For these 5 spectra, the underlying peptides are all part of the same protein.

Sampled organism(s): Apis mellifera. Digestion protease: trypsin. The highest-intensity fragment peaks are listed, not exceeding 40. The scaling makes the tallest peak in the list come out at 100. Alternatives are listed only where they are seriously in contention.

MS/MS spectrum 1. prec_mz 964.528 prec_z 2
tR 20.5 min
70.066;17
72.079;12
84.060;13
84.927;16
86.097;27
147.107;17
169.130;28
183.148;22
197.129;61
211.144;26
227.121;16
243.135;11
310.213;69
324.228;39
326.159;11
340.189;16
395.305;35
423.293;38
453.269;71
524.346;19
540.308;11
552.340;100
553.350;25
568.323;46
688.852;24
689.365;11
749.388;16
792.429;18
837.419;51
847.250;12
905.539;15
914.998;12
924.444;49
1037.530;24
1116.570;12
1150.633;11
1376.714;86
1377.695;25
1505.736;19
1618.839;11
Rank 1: VPIIEPEILSPGDHGINK 99%
Peaks accounted for: 552.34 = b5, 1376.71 = y13, 453.27 = internal-PIIE, 310.21 = b3, 197.13 = b2, 837.42 = y8, 924.44 = y9, 568.32 = y5, 324.23 = internal-PII, 423.29 = b4, 395.31 = a4, 169.13 = a2, 86.10 = L/I immonium, 211.14 = internal-PI, 553.35 = b5 M+1, 1377.70 = y13 M+1, 1037.53 = y10, 688.85 = y13++, 183.15 = internal-PI-CO, 524.35 = a5, 1505.74 = y14, 70.07 = P immonium, 147.11 = y1, 749.39 = b14++, 340.19 = internal-IEP, 915.00 = y17++, 72.08 = V immonium, 1150.63 = y11, 1618.84 = y15, 540.31 = internal-PEILS, 243.14 = internal-IE, 689.37 = y13++ M+1

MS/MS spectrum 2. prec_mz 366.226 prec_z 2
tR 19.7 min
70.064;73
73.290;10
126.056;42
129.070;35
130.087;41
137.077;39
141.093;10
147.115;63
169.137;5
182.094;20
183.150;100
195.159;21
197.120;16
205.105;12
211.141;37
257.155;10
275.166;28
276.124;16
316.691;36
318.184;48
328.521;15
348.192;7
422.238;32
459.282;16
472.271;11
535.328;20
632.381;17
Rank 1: VPLFGAK 99%
Peaks accounted for: 183.15 = internal-PL-CO, 70.06 = P immonium, 147.12 = y1, 318.18 = internal-LFG, 130.09 = y1-NH3, 211.14 = internal-PL, 316.69 = y6++, 422.24 = y4, 275.17 = y3, 535.33 = y5, 632.38 = y6, 169.14 = a2

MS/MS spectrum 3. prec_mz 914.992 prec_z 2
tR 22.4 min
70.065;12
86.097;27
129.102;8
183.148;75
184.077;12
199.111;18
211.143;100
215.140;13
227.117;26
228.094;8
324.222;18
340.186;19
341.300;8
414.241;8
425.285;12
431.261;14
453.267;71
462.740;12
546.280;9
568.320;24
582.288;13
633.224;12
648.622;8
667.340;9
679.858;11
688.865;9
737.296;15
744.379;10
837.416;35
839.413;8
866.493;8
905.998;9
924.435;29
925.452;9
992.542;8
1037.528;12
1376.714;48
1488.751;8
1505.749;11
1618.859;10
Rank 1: PIIEPEILSPGDHGINK 99%
Peaks accounted for: 211.14 = b2, 183.15 = a2, 453.27 = b4, 1376.71 = y13, 837.42 = y8, 924.44 = y9, 86.10 = L/I immonium, 568.32 = y5, 340.19 = internal-IEP, 324.22 = b3, 431.26 = y4, 70.07 = P immonium, 1037.53 = y10, 462.74 = y9++, 679.86 = y13-H2O++, 1505.75 = y14, 744.38 = y14-H2O++, 1618.86 = y15, 906.00 = precursor-H2O++, 688.87 = y13++, 925.45 = y9 M+1, 1488.75 = y14-NH3, 129.10 = y1-H2O, 992.54 = b9, 414.24 = y4-NH3

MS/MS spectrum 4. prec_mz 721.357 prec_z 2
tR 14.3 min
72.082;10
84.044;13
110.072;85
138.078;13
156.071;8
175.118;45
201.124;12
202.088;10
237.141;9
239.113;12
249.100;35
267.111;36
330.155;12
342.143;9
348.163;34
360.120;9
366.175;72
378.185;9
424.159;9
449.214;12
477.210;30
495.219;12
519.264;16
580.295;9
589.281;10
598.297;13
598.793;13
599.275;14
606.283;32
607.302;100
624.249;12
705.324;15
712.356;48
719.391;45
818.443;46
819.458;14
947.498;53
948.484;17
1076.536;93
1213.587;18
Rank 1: EVHEEVLSNVMR 99%
Peaks accounted for: 607.30 = y10++, 1076.54 = y9, 110.07 = H immonium, 366.18 = b3, 947.50 = y8, 712.36 = precursor-H2O++, 818.44 = y7, 719.39 = y6, 175.12 = y1, 267.11 = internal-HE, 249.10 = internal-HE-H2O, 348.16 = b3-H2O, 606.28 = y5, 477.21 = b4-H2O, 1213.59 = y10, 519.26 = y4, 705.32 = b6-H2O, 819.46 = y7 M+1, 598.79 = y10-NH3++, 84.04 = E-H2O immonium, 598.30 = y10-H2O++, 201.12 = a2, 495.22 = b4, 239.11 = internal-HE-CO, 624.25 = b5, 72.08 = V immonium, 589.28 = y5-NH3

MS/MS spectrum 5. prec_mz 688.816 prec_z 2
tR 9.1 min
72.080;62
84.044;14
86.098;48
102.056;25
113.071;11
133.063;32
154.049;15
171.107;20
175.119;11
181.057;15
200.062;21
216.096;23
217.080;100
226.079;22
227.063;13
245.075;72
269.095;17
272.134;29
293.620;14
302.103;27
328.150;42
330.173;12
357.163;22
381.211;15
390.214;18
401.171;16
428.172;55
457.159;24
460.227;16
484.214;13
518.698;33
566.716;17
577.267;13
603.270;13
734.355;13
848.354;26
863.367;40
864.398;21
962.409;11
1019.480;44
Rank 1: DELGVENTETNR 99%
Peaks accounted for: 217.08 = a2, 245.08 = b2, 72.08 = V immonium, 86.10 = L/I immonium, 1019.48 = y9, 863.37 = y7, 272.13 = y2-NH3, 102.06 = E immonium, 216.10 = internal-NT, 390.21 = y3, 84.04 = E-H2O immonium, 734.36 = y6, 227.06 = b2-H2O, 603.27 = y5-NH3, 330.17 = a3, 175.12 = y1

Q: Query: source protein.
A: Fructose-bisphosphate aldolase (LOC725455, A0A7M7MTN4).

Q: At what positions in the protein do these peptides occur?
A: DELGVENTETNR (61-72), VPLFGAK (131-137), VPIIEPEILSPGDHGINK (201-218), PIIEPEILSPGDHGINK (202-218), EVHEEVLSNVMR (221-232).

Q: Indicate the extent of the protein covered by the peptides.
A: Residue count: 49 covered of 369 total (13%).